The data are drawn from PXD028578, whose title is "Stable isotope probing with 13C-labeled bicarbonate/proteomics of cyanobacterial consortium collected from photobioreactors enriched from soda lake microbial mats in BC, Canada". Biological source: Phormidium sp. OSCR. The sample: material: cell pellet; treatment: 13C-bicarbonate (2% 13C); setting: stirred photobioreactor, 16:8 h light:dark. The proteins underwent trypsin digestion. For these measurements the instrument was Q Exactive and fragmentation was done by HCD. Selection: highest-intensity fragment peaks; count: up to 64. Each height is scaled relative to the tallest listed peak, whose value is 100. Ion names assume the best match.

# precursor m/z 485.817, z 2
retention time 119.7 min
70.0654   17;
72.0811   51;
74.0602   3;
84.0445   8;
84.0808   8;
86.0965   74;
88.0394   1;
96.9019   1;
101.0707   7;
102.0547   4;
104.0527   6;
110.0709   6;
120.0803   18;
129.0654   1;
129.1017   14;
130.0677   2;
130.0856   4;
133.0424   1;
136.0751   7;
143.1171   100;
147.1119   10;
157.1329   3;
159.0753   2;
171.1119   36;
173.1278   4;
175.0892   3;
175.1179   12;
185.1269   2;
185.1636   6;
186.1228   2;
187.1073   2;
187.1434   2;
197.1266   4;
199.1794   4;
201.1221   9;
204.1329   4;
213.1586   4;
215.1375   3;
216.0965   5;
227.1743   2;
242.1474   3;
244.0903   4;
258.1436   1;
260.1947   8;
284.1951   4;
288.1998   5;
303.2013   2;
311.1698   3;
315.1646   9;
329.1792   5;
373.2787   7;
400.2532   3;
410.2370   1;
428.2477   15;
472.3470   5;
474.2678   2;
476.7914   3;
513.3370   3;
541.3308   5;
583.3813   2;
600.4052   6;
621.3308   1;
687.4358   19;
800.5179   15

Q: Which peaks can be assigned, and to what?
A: 72.0811 imm(V) | 84.0445 imm(Q-NH3) | 84.0808 imm(K-NH3) | 86.0965 imm(L/I) | 101.0707 imm(Q) | 129.1017 y1-H2O | 130.0856 y1-NH3 | 143.1171 a2 | 147.1119 y1 | 171.1119 b2 | 173.1278 int(LS-CO) | 185.1636 int(VL-CO) | 199.1794 int(IL-CO) | 201.1221 int(LS) | 213.1586 int(VL) | 216.0965 int(SQ) | 227.1743 int(IL) | 260.1947 y2 | 284.1951 b3 | 311.1698 int(LSQ-H2O) | 315.1646 int(SQV) | 329.1792 int(LSQ) | 373.2787 y3 | 428.2477 int(VLSQ) | 472.3470 y4 | 583.3813 y5-NH3 | 600.4052 y5 | 687.4358 y6 | 800.5179 y7

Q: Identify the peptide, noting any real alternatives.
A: AVLSQVILK
Confidence: firm, 99%
Runners-up: none

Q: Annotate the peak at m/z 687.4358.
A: m/z 687.4358 = y6; the last 6 residues (SQVILK), charge 1+.

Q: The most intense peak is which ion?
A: Peak m/z 143.1171 -> a2: the first 2 residues (AV), charge 1+, minus CO.

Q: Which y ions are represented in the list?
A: y1, y2, y3, y4, y5, y6 and y7.